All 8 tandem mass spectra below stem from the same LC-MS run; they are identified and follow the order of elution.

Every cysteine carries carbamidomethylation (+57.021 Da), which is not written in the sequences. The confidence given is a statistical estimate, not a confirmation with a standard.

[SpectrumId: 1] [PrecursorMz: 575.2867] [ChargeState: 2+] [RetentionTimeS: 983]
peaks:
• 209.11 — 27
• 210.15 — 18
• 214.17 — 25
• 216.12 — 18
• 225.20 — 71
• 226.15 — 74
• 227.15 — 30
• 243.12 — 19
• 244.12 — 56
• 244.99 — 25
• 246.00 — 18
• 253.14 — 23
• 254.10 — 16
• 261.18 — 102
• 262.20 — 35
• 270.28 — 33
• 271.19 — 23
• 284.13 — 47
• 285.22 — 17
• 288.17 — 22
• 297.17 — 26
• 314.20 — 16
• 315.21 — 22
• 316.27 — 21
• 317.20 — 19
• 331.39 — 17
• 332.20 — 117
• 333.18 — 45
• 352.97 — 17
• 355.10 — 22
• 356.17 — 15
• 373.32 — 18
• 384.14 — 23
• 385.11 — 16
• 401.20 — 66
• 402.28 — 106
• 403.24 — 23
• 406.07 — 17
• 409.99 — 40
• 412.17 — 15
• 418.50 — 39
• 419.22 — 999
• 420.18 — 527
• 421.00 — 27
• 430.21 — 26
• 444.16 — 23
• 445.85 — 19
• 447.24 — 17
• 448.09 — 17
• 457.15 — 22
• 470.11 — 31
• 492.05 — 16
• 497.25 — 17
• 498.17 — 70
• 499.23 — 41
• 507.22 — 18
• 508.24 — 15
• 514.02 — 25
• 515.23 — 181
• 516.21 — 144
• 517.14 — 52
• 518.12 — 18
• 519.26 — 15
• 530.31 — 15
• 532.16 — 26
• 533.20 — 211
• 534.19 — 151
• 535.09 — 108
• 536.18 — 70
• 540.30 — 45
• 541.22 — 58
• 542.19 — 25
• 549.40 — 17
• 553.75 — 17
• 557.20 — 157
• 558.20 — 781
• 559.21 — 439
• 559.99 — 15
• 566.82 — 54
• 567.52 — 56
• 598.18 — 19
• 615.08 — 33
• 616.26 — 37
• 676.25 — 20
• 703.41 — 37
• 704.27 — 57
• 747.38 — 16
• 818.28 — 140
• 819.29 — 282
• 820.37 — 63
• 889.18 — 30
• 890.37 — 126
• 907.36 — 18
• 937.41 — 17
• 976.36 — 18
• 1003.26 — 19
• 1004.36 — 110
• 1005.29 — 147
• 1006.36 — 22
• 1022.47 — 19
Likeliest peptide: GRGYTPADANK [good]
Mass error: +1.2 ppm
Order not fixed by the main ion series: G1-R2, G3-A7, N10-K11
Ions assigned: y2 = 261.18, y3 = 332.20, b2 = 214.17, b7 = 703.41, b8 = 818.28, y2-17 = 244.12, y3-17 = 315.21, y4-17 = 430.21, b3-18 = 253.14

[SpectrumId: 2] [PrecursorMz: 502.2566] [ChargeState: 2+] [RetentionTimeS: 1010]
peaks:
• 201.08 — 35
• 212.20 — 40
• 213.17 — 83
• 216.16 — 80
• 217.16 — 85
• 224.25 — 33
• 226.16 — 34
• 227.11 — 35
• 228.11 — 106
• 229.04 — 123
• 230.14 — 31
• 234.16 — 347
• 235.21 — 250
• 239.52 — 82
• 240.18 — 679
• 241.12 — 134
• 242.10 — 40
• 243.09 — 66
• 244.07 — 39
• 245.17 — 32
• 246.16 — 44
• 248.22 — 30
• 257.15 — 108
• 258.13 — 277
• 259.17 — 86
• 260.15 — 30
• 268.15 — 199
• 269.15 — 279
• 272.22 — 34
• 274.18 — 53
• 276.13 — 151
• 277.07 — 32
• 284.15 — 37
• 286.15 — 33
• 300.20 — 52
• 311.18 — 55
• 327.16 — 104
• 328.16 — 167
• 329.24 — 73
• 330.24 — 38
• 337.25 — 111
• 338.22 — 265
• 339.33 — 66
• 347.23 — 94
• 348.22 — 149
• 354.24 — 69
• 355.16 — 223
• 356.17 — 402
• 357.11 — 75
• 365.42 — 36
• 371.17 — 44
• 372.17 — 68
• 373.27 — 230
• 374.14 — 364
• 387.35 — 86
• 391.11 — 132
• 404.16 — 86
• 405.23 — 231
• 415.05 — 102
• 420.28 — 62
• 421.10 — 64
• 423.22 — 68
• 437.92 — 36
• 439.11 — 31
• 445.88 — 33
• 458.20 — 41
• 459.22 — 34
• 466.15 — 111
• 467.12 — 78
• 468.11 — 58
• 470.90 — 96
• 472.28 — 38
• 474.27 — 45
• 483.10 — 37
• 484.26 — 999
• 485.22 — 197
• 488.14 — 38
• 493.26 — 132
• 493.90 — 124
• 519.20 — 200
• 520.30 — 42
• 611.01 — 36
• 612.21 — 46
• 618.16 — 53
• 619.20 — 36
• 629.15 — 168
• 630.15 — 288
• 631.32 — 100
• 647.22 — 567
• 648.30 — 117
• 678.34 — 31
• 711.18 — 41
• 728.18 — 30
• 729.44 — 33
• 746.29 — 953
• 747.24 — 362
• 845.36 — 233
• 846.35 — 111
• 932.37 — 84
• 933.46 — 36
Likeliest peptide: ASVVQQDEK [firm]
Mass error: +0.5 ppm
Order not fixed by the main ion series: E8-K9
Ions assigned: y2 = 276.13, y3 = 391.11, y4 = 519.20, y5 = 647.22, y6 = 746.29, y7 = 845.36, y8 = 932.37, b3 = 258.13, b3-18 = 240.18, y6(2+) or y3-17 = 374.14, parent-18(2+) = 493.26, y4+i = 520.30, y5+i = 648.30, y6+i = 747.24, y7+i = 846.35, y8+i = 933.46

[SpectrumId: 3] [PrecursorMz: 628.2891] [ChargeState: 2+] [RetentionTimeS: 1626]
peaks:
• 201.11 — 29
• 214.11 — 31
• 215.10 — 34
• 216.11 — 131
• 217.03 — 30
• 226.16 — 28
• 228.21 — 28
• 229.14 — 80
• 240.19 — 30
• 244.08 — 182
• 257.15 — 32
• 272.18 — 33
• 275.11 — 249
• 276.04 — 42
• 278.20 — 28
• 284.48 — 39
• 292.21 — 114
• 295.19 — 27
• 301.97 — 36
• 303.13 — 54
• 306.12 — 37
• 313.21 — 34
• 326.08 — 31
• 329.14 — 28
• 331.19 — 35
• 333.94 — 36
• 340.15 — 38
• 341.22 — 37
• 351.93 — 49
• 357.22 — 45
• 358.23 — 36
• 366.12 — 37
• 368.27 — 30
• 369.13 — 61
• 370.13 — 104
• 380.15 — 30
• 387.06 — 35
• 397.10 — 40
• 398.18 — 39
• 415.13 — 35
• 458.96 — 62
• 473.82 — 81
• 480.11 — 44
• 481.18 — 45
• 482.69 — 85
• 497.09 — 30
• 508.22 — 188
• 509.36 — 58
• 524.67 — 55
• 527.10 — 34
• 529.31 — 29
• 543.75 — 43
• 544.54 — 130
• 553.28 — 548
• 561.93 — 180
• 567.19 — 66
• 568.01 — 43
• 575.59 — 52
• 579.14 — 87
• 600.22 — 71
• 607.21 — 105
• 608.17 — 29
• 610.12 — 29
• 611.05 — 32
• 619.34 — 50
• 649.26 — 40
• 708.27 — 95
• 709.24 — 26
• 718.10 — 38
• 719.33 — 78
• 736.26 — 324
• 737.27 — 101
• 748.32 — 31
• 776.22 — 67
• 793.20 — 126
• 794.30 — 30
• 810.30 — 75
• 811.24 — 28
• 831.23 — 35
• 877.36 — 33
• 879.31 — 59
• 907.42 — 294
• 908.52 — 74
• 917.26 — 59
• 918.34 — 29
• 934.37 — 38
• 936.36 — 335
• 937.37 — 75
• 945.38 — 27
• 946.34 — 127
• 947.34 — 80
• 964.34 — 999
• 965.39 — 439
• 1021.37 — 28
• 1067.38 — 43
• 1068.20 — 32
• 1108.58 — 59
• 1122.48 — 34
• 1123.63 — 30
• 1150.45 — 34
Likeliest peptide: STYRVEGNGWS [firm]
Mass error: +0.6 ppm
Order not fixed by the main ion series: S1-T2, W10-S11
Ions assigned: y2 = 292.21, y6 = 649.26, y7 = 748.32, y9 = 1067.38, b3 = 351.93, b4 = 508.22, b5 = 607.21, b6 = 736.26, b7 = 793.20, b8 = 907.42, b9 = 964.34, b9(2+) = 482.69, b6-17 = 719.33, b7-17 = 776.22, b9-18 = 946.34, a4 = 480.11, a5 = 579.14, a6 = 708.27, a9 = 936.36, b4+i = 509.36, b5+i = 608.17, b6+i = 737.27, b7+i = 794.30, b8+i = 908.52, b9+i = 965.39, y9+i = 1068.20

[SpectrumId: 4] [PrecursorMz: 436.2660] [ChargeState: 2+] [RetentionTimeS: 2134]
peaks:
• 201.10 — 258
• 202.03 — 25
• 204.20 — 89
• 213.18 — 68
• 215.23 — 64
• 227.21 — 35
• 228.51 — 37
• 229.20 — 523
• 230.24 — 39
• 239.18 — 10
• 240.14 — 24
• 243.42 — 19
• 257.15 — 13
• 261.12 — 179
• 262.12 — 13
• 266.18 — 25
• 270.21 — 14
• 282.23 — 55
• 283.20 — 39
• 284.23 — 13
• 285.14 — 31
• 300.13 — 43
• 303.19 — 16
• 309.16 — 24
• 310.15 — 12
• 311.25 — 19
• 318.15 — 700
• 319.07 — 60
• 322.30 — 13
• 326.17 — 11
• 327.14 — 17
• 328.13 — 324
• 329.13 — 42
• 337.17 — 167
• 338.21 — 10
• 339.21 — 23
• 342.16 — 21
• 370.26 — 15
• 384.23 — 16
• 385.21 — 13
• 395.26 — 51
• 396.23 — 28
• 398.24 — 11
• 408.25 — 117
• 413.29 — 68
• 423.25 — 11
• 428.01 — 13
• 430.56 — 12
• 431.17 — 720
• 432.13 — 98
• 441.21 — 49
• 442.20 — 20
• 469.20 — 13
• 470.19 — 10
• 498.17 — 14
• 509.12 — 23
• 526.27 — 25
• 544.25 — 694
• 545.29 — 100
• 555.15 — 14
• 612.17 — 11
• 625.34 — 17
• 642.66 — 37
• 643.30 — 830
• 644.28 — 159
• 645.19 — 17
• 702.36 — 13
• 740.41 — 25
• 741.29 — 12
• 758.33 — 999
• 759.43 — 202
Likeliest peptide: IDVLLGGGK [firm]
Mass error: -0.0 ppm
Order not fixed by the main ion series: G8-K9
Ions assigned: y2 = 204.20, y3 = 261.12, y4 = 318.15, y5 = 431.17, y6 = 544.25, y7 = 643.30, y8 = 758.33, b2 = 229.20, b3 = 328.13, b4 = 441.21, y8-18 = 740.41, a2 = 201.10, y5+i = 432.13, b4+i = 442.20, y6+i = 545.29, y7+i = 644.28, y8-18+i = 741.29, y8+i = 759.43

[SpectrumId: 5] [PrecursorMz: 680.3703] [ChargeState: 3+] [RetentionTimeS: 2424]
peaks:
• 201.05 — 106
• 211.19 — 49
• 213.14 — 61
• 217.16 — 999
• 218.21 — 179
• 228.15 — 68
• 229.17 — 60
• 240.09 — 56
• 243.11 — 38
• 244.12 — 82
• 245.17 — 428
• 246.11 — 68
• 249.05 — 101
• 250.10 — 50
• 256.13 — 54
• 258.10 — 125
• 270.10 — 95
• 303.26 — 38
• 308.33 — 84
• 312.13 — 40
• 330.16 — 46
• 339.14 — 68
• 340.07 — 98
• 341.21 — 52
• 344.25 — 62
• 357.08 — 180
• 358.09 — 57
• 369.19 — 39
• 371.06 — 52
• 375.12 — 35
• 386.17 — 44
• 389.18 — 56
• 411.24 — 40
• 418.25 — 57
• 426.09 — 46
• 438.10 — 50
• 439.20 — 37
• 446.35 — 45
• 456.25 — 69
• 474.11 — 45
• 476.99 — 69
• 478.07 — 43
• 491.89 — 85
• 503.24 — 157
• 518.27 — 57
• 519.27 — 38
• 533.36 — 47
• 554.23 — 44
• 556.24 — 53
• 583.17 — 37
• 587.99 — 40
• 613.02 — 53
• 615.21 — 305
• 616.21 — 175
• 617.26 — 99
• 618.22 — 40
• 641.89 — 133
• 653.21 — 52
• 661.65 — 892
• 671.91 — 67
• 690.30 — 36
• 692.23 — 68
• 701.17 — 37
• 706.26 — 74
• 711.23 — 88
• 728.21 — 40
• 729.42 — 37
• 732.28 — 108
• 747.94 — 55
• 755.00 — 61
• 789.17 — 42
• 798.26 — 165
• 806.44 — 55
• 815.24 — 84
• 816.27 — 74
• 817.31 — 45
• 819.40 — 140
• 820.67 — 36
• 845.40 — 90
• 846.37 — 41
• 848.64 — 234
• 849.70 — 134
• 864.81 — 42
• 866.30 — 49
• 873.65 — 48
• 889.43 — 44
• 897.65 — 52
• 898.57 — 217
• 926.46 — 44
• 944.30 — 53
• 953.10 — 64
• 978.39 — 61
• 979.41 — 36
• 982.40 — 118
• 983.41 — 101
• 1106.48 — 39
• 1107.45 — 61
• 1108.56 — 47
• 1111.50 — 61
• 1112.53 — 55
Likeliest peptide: MIVTSSVPLEHLNDSLKR [firm]
Mass error: +0.5 ppm
Order not fixed by the main ion series: M1-I2, T4-V7, N13-D14, S15-R18
Ions assigned: y4 = 503.24, y6 = 732.28, y7 = 845.40, y8 = 982.40, y8(2+) = 491.89, y9 = 1111.50, y9(2+) = 556.24, y11(2+) = 661.65, y15(2+) = 848.64, b2 = 245.17, b8 = 815.24, a2 = 217.16, b13(2+) or y12(2+) = 711.23, y7+i = 846.37

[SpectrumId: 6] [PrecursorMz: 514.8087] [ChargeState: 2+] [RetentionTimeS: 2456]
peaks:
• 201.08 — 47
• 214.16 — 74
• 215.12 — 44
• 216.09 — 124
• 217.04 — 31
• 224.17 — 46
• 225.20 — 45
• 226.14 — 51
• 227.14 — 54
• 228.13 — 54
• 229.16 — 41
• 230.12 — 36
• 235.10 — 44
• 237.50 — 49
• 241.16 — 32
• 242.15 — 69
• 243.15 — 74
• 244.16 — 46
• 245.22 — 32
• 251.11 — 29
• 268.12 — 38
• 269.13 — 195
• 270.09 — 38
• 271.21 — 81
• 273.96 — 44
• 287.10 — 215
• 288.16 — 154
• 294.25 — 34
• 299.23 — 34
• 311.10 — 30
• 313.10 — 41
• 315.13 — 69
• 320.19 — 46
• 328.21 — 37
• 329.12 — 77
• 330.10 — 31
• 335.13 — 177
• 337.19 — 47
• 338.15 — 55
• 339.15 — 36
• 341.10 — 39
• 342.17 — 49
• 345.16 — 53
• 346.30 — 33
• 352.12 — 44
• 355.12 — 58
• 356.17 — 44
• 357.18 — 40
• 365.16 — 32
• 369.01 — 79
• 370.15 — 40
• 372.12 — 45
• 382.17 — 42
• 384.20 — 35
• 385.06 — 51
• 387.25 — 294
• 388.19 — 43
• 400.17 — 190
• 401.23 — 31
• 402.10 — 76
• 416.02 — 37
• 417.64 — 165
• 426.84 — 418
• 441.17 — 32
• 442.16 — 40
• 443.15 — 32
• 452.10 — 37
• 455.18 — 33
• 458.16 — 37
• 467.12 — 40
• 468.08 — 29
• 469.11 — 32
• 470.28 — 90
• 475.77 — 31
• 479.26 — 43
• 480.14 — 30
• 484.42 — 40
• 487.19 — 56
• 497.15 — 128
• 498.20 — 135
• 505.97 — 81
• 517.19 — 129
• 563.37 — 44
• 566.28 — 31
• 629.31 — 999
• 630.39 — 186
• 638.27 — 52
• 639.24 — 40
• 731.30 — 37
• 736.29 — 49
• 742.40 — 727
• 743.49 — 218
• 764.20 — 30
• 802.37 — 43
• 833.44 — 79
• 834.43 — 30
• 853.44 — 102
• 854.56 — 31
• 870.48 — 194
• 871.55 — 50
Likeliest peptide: ASQLLEVIR [firm]
Mass error: +0.2 ppm
Order not fixed by the main ion series: A1-S2, L5-E6, I8-R9
Ions assigned: y2 = 288.16, y3 = 387.25, y5 = 629.31, y6 = 742.40, y7 = 870.48, b3 = 287.10, b4 = 400.17, y2-17 = 271.21, y4-18 = 498.20, y7-17 = 853.44, y7-18(2+) = 426.84, y8-18(2+) = 470.28, b3-18 = 269.13, b4-18 = 382.17, parent-18(2+) = 505.97, y3+i = 388.19, b4+i = 401.23, y5+i = 630.39, y6+i = 743.49, y7+i = 871.55

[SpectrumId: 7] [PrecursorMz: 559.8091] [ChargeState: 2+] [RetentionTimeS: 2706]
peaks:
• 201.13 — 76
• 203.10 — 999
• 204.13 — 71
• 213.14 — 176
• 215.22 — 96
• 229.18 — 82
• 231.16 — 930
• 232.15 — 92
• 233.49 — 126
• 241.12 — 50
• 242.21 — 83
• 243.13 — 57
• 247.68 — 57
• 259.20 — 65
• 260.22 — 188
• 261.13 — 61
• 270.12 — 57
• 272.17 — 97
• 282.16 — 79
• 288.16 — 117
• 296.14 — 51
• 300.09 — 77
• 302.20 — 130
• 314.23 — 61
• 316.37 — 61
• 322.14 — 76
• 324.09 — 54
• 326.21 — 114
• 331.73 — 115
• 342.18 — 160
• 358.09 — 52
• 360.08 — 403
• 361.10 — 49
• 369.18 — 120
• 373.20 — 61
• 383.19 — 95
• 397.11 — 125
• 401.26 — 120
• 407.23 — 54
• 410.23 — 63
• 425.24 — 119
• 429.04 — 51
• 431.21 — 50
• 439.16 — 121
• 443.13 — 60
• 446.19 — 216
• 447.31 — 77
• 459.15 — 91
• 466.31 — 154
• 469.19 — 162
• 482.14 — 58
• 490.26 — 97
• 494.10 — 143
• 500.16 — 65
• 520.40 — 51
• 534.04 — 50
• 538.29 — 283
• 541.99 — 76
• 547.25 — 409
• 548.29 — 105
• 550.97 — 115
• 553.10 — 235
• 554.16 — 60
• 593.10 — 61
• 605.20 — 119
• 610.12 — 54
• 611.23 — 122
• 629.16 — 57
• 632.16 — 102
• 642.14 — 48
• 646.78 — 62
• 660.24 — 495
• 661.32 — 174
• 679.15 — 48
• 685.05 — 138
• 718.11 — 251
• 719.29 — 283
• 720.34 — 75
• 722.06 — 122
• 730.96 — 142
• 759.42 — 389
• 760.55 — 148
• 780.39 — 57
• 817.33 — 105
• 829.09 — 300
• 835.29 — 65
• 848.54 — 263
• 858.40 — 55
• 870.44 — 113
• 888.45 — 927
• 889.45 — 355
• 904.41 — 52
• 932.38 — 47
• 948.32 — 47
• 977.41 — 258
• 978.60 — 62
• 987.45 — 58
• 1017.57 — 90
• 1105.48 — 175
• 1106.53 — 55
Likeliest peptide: TEEVLTWIK [firm]
Mass error: +1.5 ppm
Order not fixed by the main ion series: I8-K9
Ions assigned: y2 = 260.22, y3 = 446.19, y4 = 547.25, y5 = 660.24, y6 = 759.42, y7 = 888.45, y8 = 1017.57, b2 = 231.16, b3 = 360.08, b4 = 459.15, y2-18 = 242.21, y7-18 = 870.44, a2 = 203.10, parent-18(2+) = 550.97, b3+i = 361.10, y3+i = 447.31, y4+i = 548.29, y5+i = 661.32, y6+i = 760.55, y7+i = 889.45

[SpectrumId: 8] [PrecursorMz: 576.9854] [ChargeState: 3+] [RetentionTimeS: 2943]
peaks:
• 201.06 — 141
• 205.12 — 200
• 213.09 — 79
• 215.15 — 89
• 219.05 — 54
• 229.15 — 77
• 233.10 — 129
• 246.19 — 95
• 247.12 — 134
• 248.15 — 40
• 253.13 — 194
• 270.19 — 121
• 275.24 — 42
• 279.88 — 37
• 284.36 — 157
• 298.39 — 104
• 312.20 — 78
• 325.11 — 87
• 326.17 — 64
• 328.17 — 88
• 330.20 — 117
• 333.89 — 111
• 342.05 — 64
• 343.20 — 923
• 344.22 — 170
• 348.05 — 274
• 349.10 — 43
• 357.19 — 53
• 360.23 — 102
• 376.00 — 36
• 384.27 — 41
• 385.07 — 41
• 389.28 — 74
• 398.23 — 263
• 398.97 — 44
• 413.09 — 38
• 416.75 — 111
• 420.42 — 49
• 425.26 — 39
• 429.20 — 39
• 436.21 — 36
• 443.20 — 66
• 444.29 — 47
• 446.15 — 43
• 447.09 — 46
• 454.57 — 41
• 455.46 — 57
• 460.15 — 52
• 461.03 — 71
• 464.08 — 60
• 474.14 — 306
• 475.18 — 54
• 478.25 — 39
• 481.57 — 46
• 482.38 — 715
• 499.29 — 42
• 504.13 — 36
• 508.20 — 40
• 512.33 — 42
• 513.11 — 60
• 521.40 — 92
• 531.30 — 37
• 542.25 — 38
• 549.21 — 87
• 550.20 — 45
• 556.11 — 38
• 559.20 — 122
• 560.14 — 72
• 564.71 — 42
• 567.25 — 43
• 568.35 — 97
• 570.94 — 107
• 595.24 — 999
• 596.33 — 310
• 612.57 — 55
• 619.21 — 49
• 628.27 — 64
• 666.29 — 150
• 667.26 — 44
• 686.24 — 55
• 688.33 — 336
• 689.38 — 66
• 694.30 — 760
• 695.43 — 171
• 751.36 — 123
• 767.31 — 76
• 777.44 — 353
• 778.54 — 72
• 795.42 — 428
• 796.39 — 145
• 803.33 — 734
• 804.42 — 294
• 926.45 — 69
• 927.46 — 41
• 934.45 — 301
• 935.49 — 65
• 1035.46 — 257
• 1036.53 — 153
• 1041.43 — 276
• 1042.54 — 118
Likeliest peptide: LRPDLVTMDITMPVK [firm]
Mass error: +1.7 ppm
Order not fixed by the main ion series: L1-R2, P3-L5, I10-T11, V14-K15
Ions assigned: y2 = 246.19, y3 = 343.20, y4 = 474.14, y6 = 688.33, y7 = 803.33, y8 = 934.45, y9 = 1035.46, b2 = 270.19, b5 = 595.24, b5(2+) = 298.39, b7 = 795.42, b7(2+) = 398.23, b8 = 926.45, b9 = 1041.43, b9(2+) = 521.40, b11(2+) = 628.27, y3-18 = 325.11, b2-17 = 253.13, b7-18 = 777.44, b6 or b12(2+) = 694.30, parent-18(3+) = 570.94, y4+i = 475.18, b5+i = 596.33, y6+i = 689.38, b7-18+i = 778.54, b7+i = 796.39, y7+i = 804.42, b8+i = 927.46, y8+i = 935.49, y9+i = 1036.53, b9+i = 1042.54

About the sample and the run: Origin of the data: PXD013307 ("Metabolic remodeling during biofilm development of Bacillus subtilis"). Source species: Bacillus subtilis subsp. subtilis NCIB 3610 = ATCC 6051 = DSM 10. Cell pellets lysed in 6 M guanidine HCl with heating, methanol precipitation, reduction/alkylation (TCEP/CAA) in urea, overnight trypsin digestion, Strata-X desalting; peptides analysed by nanoLC-MS/MS on Orbitrap instruments. Recorded for this sample: strain: NCIB 3610; material: pellicle biofilm cells; time: 28 h. Protein digestion was performed with trypsin. The method of fragmentation was HCD. Fragment masses are of low resolution, good to about 0.5 m/z.